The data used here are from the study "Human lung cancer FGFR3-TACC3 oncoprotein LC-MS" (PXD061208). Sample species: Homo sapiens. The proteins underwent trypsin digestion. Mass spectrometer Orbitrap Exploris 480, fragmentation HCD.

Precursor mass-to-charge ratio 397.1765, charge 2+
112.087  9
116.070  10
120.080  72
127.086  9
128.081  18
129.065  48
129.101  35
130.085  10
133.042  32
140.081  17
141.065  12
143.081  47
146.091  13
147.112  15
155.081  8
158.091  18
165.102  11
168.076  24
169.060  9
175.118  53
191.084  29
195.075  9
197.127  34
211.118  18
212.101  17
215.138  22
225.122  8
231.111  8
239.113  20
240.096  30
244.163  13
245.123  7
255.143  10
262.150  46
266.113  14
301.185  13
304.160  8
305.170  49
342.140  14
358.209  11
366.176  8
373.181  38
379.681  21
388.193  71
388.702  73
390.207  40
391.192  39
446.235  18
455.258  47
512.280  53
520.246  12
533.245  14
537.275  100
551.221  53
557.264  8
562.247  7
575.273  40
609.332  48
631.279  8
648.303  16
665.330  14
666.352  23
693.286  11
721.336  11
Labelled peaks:
y1 +R: 175.118
y4 +SSP: 446.235
y5 +E: 575.273
y1-NH3: 158.091
y2-NH3: 255.143
y5-H2O: 557.264
a2: 191.084
imm. R-NH3: 112.087
Peptide call: SMESSPR - 90%
PTMs: none; Molecular formula: C30H52N10O13S; Monoisotopic mass: 792.3436 Da; Mass error: -6.5 ppm; Backbone bonds with an ion: 3 of 6; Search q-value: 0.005; Source protein: Lysine-rich nucleolar protein 1 (KNOP1, Q1ED39); Position in protein: 234-240; Order not shown by the fragments: S1-M2, S4-P6
Another precursor seems to contribute: QGPGPGGPK [z=2] - y1 147.112, y2 244.163, y3 301.185, y4 358.209, y5 455.258, y6 512.280, y7 609.332